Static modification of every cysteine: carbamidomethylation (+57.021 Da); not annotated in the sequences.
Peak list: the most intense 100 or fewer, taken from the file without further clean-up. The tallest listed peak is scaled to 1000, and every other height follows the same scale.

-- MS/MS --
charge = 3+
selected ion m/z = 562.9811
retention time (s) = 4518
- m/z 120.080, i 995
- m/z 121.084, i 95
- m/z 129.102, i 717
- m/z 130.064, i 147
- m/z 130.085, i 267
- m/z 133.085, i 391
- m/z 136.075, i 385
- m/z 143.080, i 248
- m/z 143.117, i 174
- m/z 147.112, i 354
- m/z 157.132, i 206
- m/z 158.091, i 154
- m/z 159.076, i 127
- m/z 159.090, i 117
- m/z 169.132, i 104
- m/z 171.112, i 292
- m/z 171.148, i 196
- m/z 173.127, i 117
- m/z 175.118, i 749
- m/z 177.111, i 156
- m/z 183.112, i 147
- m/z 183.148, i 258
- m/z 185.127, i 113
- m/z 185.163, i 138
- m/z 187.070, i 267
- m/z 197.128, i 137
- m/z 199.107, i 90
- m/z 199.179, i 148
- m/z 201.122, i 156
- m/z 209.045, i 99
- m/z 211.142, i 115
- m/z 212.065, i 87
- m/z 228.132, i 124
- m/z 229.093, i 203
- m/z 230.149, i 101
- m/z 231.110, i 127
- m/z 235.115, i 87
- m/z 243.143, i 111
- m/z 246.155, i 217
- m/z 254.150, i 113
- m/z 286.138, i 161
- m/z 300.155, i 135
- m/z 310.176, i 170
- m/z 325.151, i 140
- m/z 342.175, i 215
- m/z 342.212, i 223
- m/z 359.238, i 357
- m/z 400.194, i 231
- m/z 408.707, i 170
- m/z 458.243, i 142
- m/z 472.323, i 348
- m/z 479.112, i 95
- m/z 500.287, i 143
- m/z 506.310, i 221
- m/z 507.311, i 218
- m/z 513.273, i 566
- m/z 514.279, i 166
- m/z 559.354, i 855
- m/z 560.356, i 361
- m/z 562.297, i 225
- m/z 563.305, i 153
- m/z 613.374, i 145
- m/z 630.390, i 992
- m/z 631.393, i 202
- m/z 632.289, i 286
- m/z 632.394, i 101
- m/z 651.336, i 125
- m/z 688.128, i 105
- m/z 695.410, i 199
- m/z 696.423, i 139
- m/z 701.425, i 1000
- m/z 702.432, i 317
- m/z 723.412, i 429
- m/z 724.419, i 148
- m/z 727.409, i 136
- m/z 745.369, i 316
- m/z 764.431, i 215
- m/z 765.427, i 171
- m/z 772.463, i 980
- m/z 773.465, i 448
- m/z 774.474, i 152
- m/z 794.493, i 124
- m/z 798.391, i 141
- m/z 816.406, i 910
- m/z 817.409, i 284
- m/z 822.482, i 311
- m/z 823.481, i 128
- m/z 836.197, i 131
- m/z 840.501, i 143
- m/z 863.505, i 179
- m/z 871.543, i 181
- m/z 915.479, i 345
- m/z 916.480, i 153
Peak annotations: 143.080 int. AA, 143.117 int. AV-CO, 157.132 int. LA-CO, 158.091 y1-NH3, 159.076 int. AS, 171.112 int. AV, 173.127 int. SI-CO, 175.118 y1, 183.112 int. SI-H2O, 185.127 int. LA, 201.122 int. SI, 230.149 b2, 246.155 y2, 300.155 int. DLA, 342.212 y3-NH3, 359.238 y3, 400.194 b8-NH3²⁺, 408.707 b8²⁺, 458.243 b9²⁺, 472.323 y4, 559.354 y5, 560.356 y5 13C, 630.390 y6, 631.393 y6 13C, 632.289 b6, 632.394 y6 13C2, 701.425 y7, 702.432 y7 13C, 745.369 b7, 772.463 y8, 773.465 y8 13C, 774.474 y8 13C2, 798.391 b8-H2O, 816.406 b8, 817.409 b8 13C, 915.479 b9, 916.480 b9 13C
Top candidate: TKAESDLAVAAASILAR (confident, 99%)
Precursor error: -5.8 ppm | Matched intensity: 52% | Cleavages seen: 12 of 16 | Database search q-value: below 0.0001 | Protein: Ribonuclease (rnhC, A0A0K2G8L7) | Residues: 138-154 | Protein's organism: Nitrospira moscoviensis | Measured neutral mass: 1685.921 Da

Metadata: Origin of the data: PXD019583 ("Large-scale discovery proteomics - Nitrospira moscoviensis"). The sample was prepared from Nitrospira moscoviensis. Digestion protease: trypsin. The mass spectrometer was Q Exactive.